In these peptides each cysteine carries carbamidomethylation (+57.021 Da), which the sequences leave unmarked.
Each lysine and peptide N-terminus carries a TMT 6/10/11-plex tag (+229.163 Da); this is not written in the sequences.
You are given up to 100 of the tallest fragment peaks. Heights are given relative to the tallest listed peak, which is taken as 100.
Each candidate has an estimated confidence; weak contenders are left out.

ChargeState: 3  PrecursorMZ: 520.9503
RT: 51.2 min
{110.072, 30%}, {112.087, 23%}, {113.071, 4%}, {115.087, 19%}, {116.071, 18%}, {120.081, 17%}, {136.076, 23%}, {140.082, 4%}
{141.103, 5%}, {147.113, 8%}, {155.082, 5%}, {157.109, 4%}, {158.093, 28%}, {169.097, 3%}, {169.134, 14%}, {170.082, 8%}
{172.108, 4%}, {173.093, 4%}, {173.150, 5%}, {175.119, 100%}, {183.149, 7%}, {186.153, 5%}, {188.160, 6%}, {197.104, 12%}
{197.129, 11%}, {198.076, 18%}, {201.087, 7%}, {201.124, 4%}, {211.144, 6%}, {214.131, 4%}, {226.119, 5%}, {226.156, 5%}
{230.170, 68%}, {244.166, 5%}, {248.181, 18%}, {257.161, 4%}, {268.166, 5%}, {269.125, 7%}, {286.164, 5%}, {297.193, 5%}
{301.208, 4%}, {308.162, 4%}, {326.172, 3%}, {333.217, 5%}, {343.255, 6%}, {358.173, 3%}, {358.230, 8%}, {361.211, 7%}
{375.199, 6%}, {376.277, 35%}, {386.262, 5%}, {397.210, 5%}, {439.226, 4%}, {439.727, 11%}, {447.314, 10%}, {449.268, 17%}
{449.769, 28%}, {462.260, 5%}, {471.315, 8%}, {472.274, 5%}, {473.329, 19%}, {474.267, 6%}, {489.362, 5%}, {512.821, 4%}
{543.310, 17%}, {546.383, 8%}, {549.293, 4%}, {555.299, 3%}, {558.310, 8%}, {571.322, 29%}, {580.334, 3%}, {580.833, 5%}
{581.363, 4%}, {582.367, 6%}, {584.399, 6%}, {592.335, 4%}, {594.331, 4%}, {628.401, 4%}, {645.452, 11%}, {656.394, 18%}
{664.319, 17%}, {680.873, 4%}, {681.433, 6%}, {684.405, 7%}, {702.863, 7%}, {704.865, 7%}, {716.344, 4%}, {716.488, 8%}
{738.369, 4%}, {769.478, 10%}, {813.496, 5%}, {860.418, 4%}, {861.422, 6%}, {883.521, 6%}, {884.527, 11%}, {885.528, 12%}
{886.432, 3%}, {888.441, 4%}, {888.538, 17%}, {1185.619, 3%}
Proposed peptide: MTSDGRLPVAER
Chance of being right: 0.99
Other contenders: none found
PTMs: only the fixed ones; Precursor mass error: -0.1 ppm; Protein match: Mitochondrial 2-oxoglutarate/malate carrier protein (Dmel\CG1907, Q9VAJ9); Species: Drosophila melanogaster; Order not shown by the fragments: G5-R6, A10-E11
What each peak is: Imm-R-NH3 at 112.087, y(1)-H2O at 157.109, y(1)-NH3 at 158.093, y(1) at 175.119, cleaved tag at 230.170, internal PVA at 268.166, y(5)^2 at 286.164, a(1) at 333.217, y(3)-NH3 at 358.173, b(1) at 361.211, y(3) at 375.199, internal PVAE at 397.210, b(6)^2 at 439.226, y(8)^2 at 449.268, b(2) at 462.260, y(4) at 474.267, b(3) at 549.293, y(5) at 571.322, b(4) at 664.319, y(6) at 684.405, b(6)-NH3 at 860.418

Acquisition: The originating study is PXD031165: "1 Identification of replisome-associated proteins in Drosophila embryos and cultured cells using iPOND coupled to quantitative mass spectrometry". Biological source: Drosophila melanogaster. Cleavage enzyme: trypsin. Fragmented using HCD.